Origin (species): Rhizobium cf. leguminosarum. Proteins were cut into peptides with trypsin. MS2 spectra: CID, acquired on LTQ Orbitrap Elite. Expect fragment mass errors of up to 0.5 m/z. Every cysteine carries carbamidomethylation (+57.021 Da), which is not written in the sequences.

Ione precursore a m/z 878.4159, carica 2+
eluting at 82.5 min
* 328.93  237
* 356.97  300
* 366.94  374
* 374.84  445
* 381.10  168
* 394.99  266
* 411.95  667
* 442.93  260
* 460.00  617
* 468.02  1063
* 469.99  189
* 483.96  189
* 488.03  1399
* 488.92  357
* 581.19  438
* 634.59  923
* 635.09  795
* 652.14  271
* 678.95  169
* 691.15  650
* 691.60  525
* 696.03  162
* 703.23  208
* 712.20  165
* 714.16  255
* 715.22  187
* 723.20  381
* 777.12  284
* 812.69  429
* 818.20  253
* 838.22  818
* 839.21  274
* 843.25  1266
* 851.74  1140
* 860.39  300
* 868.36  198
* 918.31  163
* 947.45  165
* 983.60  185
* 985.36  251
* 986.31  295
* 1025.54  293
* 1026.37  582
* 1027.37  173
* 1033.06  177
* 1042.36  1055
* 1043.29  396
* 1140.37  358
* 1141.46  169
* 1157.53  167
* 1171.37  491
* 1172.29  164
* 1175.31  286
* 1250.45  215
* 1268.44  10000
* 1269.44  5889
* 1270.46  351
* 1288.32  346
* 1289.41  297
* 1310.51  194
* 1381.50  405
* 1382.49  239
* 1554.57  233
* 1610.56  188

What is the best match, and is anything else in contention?
MAGDLPEGFDAAISAYK (very strong)

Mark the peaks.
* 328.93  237 ?
* 356.97  300 b4-H2O
* 366.94  374 ?
* 374.84  445 b4
* 381.10  168 y3
* 394.99  266 ?
* 411.95  667 ?
* 442.93  260 ?
* 460.00  617 a5
* 468.02  1063 y4
* 469.99  189 b5-H2O
* 483.96  189 ?
* 488.03  1399 b5
* 488.92  357 b5 iso1
* 581.19  438 y5
* 634.59  923 y12++
* 635.09  795 ?
* 652.14  271 y6
* 678.95  169 ?
* 691.15  650 y13++
* 691.60  525 ?
* 696.03  162 ?
* 703.23  208 ?
* 712.20  165 ?
* 714.16  255 b7
* 715.22  187 ?
* 723.20  381 y7
* 777.12  284 y15++
* 812.69  429 y16++
* 818.20  253 ?
* 838.22  818 y8
* 839.21  274 y8 iso1
* 843.25  1266 ?
* 851.74  1140 ?
* 860.39  300 ?
* 868.36  198 ?
* 918.31  163 b9
* 947.45  165 ?
* 983.60  185 ?
* 985.36  251 y9
* 986.31  295 ?
* 1025.54  293 ?
* 1026.37  582 ?
* 1027.37  173 ?
* 1033.06  177 ?
* 1042.36  1055 y10
* 1043.29  396 y10 iso1
* 1140.37  358 ?
* 1141.46  169 ?
* 1157.53  167 ?
* 1171.37  491 y11
* 1172.29  164 y11 iso1
* 1175.31  286 b12
* 1250.45  215 y12-H2O
* 1268.44  10000 y12
* 1269.44  5889 y12 iso1
* 1270.46  351 ?
* 1288.32  346 b13
* 1289.41  297 b13 iso1
* 1310.51  194 ?
* 1381.50  405 y13
* 1382.49  239 y13 iso1
* 1554.57  233 ?
* 1610.56  188 ?

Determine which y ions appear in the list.
y3, y4, y5, y6, y7, y8, y9, y10, y11, y12, y13, y15 and y16.

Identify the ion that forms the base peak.
m/z 1268.44 is y12: the last 12 residues (PEGFDAAISAYK), charge 1+.

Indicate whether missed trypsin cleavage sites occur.
Missed cleavages: none.

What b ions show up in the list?
b4, b5, b7, b9, b12 and b13.